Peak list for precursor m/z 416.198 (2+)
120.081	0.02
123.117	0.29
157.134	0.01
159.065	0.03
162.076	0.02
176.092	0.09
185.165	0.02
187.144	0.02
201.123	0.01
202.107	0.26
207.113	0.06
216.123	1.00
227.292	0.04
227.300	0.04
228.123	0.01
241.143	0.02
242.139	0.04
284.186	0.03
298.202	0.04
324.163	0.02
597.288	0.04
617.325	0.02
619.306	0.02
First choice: SFSTFDK (tentative, 60%)
Fragment assignments:
120.081	0.02 [imm F]
123.117	0.29 [none]
157.134	0.01 [none]
159.065	0.03 [none]
162.076	0.02 [none]
176.092	0.09 [none]
185.165	0.02 [none]
187.144	0.02 [none]
201.123	0.01 [none]
202.107	0.26 [none]
207.113	0.06 [a2]
216.123	1.00 [none]
227.292	0.04 [none]
227.300	0.04 [none]
228.123	0.01 [none]
241.143	0.02 [none]
242.139	0.04 [none]
284.186	0.03 [none]
298.202	0.04 [none]
324.163	0.02 [none]
597.288	0.04 [y5]
617.325	0.02 [none]
619.306	0.02 [none]

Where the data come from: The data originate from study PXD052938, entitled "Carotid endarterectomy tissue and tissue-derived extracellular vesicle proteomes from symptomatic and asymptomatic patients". The sample originates from Homo sapiens. Protease: trypsin. Mass spectrometer: Orbitrap Exploris 480. Fragmentation method: HCD.